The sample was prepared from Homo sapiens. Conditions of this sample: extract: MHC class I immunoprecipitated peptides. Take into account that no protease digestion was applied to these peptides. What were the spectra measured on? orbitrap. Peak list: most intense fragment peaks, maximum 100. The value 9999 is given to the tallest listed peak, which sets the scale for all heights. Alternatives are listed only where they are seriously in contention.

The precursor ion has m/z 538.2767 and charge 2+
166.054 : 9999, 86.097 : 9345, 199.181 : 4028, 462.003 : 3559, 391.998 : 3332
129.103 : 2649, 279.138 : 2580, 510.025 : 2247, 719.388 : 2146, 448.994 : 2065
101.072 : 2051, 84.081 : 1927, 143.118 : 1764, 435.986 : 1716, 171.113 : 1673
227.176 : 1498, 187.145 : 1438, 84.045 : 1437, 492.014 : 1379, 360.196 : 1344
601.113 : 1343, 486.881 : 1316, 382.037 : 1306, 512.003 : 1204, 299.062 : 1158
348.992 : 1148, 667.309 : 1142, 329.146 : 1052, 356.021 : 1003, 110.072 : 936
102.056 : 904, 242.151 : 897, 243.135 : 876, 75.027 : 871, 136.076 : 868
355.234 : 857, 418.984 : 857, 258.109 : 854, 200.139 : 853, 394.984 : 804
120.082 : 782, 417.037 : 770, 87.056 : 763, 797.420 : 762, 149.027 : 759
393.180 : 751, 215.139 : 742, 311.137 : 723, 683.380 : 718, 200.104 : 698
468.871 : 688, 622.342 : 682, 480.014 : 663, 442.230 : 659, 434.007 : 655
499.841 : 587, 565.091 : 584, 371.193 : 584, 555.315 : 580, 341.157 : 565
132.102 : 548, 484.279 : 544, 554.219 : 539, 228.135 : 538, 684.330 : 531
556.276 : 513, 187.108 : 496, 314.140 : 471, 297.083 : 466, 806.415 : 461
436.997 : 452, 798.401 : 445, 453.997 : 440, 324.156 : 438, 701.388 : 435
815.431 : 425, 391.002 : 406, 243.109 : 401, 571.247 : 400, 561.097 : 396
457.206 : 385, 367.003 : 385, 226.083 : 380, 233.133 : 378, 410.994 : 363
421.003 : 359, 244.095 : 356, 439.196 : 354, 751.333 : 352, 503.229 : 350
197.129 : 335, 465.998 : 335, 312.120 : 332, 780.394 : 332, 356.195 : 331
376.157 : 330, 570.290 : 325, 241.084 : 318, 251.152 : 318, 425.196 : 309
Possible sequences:
1. ILQEAQNLM[+15.9949] [almost certain, 99%]
Mods: oxidation on M9
Calculated monoisotopic mass: 1074.5379 Da
Precursor mass error: +0.8 ppm
From protein: Cell division cycle 5-like protein (CDC5L, Q99459)
Location: 362-370
Protein's organism: Homo sapiens
Precursor neutral mass: 1074.539 Da
Order taken from the database: none
Explained peaks:
| m/z | ion |
|---|---|
| 84.045 | imm E-H2O |
| 86.097 | imm L/I |
| 87.056 | imm N |
| 101.072 | imm Q |
| 102.056 | imm E |
| 166.054 | y1 |
| 199.181 | a2 |
| 215.139 | y2-CH4SO |
| 227.176 | b2 |
| 279.138 | y2 |
| 311.137 | int QEA-H2O |
| 329.146 | int QEA |
| 355.234 | b3 |
| 356.195 | int QNL |
| 371.193 | int LQE |
| 376.157 | y3-NH3 |
| 393.180 | y3 |
| 442.230 | int LQEA |
| 457.206 | int QEAQ |
| 484.279 | b4 |
| 503.229 | y4-H2O |
| 555.315 | b5 |
| 683.380 | b6 |
| 780.394 | b7-NH3 |
| 797.420 | b7 |